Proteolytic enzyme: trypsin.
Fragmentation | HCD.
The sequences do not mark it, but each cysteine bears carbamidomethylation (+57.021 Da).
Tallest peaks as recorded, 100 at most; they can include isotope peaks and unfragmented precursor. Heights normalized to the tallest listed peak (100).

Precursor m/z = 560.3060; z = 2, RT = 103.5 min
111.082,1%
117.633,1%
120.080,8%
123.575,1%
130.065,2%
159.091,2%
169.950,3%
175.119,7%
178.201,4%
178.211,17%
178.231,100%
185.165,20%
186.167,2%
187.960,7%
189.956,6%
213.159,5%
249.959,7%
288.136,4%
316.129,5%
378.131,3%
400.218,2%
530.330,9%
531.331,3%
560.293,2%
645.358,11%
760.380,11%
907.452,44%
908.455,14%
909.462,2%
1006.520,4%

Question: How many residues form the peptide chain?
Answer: The peptide has 9 residues.

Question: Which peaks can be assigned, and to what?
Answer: 907.452 y(7); 185.165 a(2); 908.455 y(7) isotope; 645.358 y(5); 760.380 y(6); 530.330 y(4); 120.080 F immonium; 175.119 y(1); 213.159 b(2); 1006.520 y(8); 531.331 y(4) isotope; 378.131 int FDD; 909.462 y(7) 2nd isotope; 186.167 a(2) isotope; 400.218 y(3)-NH3

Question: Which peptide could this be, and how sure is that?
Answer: LVFDDLLER
Probability: 0.99

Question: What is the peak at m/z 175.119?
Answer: The peak at m/z 175.119 belongs to y(1), i.e. the last residue (R), charge 1+.